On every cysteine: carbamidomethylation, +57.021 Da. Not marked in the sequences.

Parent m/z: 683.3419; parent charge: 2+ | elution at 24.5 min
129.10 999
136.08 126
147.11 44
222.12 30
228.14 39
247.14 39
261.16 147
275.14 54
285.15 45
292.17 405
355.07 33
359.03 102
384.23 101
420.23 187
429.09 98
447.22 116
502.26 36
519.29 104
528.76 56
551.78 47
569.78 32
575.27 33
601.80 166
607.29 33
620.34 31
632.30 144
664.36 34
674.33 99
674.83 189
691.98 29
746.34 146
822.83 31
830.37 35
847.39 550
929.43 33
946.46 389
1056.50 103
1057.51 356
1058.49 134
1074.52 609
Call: YKQVTNGQGENK [99%]
Elemental formula: C57H92N18O21
Theoretical neutral mass: 1364.6684 Da
Explained intensity: 80%
Bonds covered: 9 of 11
Source protein: C-Jun-amino-terminal kinase-interacting protein 4 (SPAG9, O60271)
Neutral mass: 1364.669 Da
Ion assignments:
129.10 999 y1-H2O
136.08 126 imm(Y)
147.11 44 y1
222.12 30 ?
228.14 39 QV internal
247.14 39 ?
261.16 147 y2
275.14 54 b2-NH3
285.15 45 ?
292.17 405 b2
355.07 33 ?
359.03 102 ?
384.23 101 ?
420.23 187 b3
429.09 98 ?
447.22 116 y4
502.26 36 b4-NH3
519.29 104 b4
528.76 56 y10-H2O^2
551.78 47 ?
569.78 32 ?
575.27 33 ?
601.80 166 y11^2
607.29 33 ?
620.34 31 b5
632.30 144 y6
664.36 34 ?
674.33 99 precursor-H2O^2
674.83 189 precursor-NH3^2
691.98 29 ?
746.34 146 y7
822.83 31 ?
830.37 35 y8-NH3
847.39 550 y8
929.43 33 y9-NH3
946.46 389 y9
1056.50 103 y10-H2O
1057.51 356 ?
1058.49 134 ?
1074.52 609 y10

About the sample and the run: The analysed material came from Homo sapiens. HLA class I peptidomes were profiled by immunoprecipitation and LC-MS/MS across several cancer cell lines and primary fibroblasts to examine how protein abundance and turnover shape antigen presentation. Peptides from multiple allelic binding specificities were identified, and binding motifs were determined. Sample details: strain: HCC1143; material: cells; extract: HLA class I bound peptides (immunoprecipitation); method: Q Exactive. The fragments were produced by HCD.